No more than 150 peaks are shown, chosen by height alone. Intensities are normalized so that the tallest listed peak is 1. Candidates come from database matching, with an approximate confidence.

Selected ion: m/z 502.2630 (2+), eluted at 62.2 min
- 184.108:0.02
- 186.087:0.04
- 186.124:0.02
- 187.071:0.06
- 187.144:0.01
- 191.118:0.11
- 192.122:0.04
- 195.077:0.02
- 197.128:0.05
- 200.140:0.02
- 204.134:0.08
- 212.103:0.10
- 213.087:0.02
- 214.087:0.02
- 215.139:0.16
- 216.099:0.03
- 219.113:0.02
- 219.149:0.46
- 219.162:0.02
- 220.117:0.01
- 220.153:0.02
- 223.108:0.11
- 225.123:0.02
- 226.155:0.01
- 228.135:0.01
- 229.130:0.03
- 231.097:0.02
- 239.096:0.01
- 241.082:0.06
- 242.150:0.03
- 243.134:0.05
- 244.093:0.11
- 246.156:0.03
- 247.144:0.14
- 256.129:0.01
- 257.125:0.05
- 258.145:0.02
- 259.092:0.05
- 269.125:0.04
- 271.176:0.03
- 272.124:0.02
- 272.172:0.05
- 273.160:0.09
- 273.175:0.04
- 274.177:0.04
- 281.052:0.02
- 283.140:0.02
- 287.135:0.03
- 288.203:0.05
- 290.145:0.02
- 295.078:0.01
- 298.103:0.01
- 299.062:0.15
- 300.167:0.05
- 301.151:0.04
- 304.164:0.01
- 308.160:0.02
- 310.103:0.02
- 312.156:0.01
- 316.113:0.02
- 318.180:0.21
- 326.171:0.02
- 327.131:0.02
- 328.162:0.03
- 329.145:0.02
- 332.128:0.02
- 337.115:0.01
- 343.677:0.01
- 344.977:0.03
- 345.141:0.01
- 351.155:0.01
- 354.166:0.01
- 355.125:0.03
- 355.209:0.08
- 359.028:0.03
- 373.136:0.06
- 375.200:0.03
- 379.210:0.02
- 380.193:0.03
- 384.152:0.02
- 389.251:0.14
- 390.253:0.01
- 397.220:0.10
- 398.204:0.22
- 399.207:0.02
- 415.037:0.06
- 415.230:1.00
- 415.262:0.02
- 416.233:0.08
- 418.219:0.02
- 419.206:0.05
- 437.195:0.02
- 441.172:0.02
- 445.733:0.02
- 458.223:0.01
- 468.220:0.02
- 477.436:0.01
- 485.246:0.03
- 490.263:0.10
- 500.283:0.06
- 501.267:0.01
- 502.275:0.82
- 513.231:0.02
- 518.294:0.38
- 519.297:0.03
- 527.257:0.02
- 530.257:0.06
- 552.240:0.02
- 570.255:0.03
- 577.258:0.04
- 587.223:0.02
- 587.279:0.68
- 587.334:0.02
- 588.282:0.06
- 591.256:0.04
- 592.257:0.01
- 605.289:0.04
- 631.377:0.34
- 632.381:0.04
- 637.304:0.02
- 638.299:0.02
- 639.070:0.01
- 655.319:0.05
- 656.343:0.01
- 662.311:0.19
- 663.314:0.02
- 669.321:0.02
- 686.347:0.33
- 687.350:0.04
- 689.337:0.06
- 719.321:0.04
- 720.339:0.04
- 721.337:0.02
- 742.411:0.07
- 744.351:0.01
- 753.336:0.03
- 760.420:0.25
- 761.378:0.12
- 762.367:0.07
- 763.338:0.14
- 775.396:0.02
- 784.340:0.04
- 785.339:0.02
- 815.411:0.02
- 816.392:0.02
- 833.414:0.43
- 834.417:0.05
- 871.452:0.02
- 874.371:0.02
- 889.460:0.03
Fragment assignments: 204.13 = y2 | 415.23 = y4 | 530.26 = y5 | 587.28 = y6 | 343.68 = y7^2+ | 833.41 = y8 | 318.18 = b3 | 686.35 = b7 | 186.12 = y2-18 | 301.15 = y3-17 | 397.22 = y4-18 | 398.20 = y4-17 | 513.23 = y5-17 | 570.26 = y6-17 | 669.32 = y7-17 | 815.41 = y8-18 | 816.39 = y8-17 | 300.17 = b3-18 | 269.13 = internal PNG | 272.12 = internal VGD | 304.16 = internal FVG | 327.13 = internal DPN | 384.15 = internal GDPN | 399.21 = y4-17 isotope | 416.23 = y4 isotope | 588.28 = y6 isotope | 687.35 = b7 isotope | 834.42 = y8 isotope
Best match: AVFVGDPNGK
Conf.: 0.99
Modifications: none
Calculated monoisotopic mass: 1002.5134 Da
Mass error: -2.0 ppm
Share of listed intensity explained: 35%
Cleavages seen: 7 of 9
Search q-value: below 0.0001
Neutral mass: 1002.511 Da
Likely interfering peptide: EIVGDSIDR (2+, m/z 502.26): 243.13 = b2 | 290.15 = y2 | 490.26 = y4 | 605.29 = y5 | 662.31 = y6 | 761.38 = y7

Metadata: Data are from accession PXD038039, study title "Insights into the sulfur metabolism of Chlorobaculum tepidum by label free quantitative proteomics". Taxonomy: Chlorobaculum tepidum TLS. Sample conditions: material: whole cell lysate; time: 40 hours post incubation. The protein sample was treated with trypsin for digestion. Fragmentation used: HCD.